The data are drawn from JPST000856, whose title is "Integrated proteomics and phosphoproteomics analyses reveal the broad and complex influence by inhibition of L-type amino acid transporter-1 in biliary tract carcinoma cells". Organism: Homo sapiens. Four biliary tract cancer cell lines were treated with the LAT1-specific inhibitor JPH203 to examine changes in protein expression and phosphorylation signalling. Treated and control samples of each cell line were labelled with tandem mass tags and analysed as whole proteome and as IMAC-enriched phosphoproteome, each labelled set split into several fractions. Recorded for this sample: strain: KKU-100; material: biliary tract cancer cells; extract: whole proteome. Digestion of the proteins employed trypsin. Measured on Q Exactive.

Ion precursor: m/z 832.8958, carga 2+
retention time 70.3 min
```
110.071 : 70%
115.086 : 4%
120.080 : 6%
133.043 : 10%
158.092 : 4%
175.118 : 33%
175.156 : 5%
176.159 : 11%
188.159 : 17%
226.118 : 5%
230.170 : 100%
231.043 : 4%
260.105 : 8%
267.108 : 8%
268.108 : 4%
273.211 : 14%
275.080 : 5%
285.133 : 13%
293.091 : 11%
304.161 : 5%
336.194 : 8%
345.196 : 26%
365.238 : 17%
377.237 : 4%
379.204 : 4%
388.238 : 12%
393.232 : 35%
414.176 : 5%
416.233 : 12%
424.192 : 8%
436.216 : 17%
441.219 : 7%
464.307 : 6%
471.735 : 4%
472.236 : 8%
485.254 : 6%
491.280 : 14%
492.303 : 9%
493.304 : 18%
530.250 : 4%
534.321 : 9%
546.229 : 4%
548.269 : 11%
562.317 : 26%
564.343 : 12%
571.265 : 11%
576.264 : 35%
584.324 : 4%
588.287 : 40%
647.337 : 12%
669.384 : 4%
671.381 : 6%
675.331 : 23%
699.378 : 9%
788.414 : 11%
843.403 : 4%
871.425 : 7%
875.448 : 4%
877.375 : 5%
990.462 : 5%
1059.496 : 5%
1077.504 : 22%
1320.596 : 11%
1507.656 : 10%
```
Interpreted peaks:
y1 +R	175.118
y2 +E	304.161
y3 +H	441.219
y4 +F	588.287
y7 +SSD	877.375
y8 +I	990.462
y11 +AC(+57.02)V	1320.596
b1 +(+229.16)-D	345.196
b2 +A	416.233
b3 +C(+57.02)	576.264
b4 +V	675.331
b5 +I	788.414
b6 +S	875.448
b8 +SD	1077.504
y1-17	158.092
y3-17	424.192
y4-17	571.265
b8-18	1059.496
a2	388.238
a3	548.269
a4	647.337
internal-C(+57.02)V	260.105
internal-HE	267.108
internal-FH	285.133
internal-FHE	414.176
immonium H	110.071
immonium F	120.080
immonium C(cam)	133.043
cleaved tag	230.170
ID: (+229.16)-DAC(+57.02)VISSDFHER
Conf.: 99%
Other contenders: nothing close
Modified residues: a TMT 6/10/11-plex tag on the N-terminus and carbamidomethylation on C3; Theoretical neutral mass: 1663.7827 Da; Cleavages seen: 10 of 11; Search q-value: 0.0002; Organism: Homo sapiens; Measured neutral mass: 1663.777 Da